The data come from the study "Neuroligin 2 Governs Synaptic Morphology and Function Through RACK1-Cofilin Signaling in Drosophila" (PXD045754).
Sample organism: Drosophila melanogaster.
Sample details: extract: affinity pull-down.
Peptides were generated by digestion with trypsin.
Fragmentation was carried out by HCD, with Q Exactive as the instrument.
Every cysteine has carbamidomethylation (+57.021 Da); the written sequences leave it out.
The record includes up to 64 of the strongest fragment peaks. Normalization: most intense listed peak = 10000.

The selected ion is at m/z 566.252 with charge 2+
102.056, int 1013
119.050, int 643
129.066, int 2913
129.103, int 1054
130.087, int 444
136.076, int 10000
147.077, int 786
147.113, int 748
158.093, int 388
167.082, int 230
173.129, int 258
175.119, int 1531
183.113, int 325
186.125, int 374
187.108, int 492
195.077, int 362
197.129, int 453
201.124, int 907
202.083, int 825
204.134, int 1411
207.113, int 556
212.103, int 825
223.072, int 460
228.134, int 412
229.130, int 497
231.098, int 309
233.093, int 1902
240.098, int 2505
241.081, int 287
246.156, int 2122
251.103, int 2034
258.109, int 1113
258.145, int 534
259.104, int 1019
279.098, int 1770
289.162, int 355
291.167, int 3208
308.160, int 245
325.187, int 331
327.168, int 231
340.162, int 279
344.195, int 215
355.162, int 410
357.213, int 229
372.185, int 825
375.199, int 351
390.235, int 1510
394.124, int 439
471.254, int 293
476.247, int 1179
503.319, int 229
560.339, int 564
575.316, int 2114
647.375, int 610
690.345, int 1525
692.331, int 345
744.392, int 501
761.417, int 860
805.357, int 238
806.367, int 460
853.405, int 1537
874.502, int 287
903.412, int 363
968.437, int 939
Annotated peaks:
* 102.06 = imm. E
* 136.08 = imm. Y
* 158.09 = y1-NH3
* 173.13 = internal VT-CO
* 175.12 = y1
* 183.11 = internal VT-H2O
* 201.12 = internal VT
* 229.13 = y2-NH3
* 231.10 = internal TE
* 246.16 = y2
* 251.10 = a2
* 279.10 = b2
* 375.20 = y3
* 394.12 = internal DYD
* 476.25 = y4
* 575.32 = y5
* 690.35 = y6
* 853.41 = y7
* 968.44 = y8
Top candidate: YDYDVTEAR (confidence 99%)
Modifications: none
Explained intensity: 47%
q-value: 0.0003
Organism: Drosophila melanogaster
Neutral mass: 1130.489 Da
Stretches of unproven order: none
Probably co-isolated: EQINSGLVSGK (2+, m/z 566.30): y1 147.11, y2 204.13, b2 258.11, y3 291.17, y4 390.24, y5 503.32, y6 560.34, y7 647.38, y8 761.42, y9 874.50